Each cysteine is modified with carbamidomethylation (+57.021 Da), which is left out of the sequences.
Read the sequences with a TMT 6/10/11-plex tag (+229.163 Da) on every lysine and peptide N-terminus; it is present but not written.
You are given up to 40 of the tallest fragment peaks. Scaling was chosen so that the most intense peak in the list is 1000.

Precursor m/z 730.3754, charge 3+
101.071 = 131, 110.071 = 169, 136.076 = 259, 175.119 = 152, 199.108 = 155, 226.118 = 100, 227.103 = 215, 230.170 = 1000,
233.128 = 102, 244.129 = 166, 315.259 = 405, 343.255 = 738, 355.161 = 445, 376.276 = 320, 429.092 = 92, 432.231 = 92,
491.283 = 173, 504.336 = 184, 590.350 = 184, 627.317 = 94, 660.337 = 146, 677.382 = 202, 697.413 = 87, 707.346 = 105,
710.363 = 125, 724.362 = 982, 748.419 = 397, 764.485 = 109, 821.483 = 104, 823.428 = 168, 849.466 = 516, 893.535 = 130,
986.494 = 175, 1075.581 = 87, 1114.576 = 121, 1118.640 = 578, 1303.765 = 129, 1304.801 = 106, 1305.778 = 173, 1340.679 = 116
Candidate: FNVSATPEQYVPYSTTR
Est. probability: 99%
Competing matches: -
Calculated monoisotopic mass: 2188.1003 Da
Precursor error: +1.8 ppm
Explained intensity: 49%
Cleavages seen: 9 of 16
Neutral mass: 2188.104 Da
Order not fixed by the main ion series: F1-N2, P7-Q9, P12-T16
Peaks accounted for: {"y1": 175.119, "y6": 724.362, "y7": 823.428, "y8": 986.494, "b2": 491.283, "b3": 590.350, "b4": 677.382, "b5": 748.419, "b6": 849.466, "PEQ internal": 355.161, "imm Q": 101.071, "imm Y": 136.076, "cleaved tag": 230.170}

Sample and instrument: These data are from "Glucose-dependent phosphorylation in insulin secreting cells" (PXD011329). The origin of the sample is Rattus norvegicus. Experimental condition: strain: INS-1E; material: cell lysate; medium: Krebs-Ringer bicarbonate HEPES buffer; multiplexed conditions: high glucose 16.7 mM and low glucose 2.5 mM at 5, 30 and 60 min. The enzyme used for digestion was trypsin. The experiment used LTQ Orbitrap Elite as its mass spectrometer.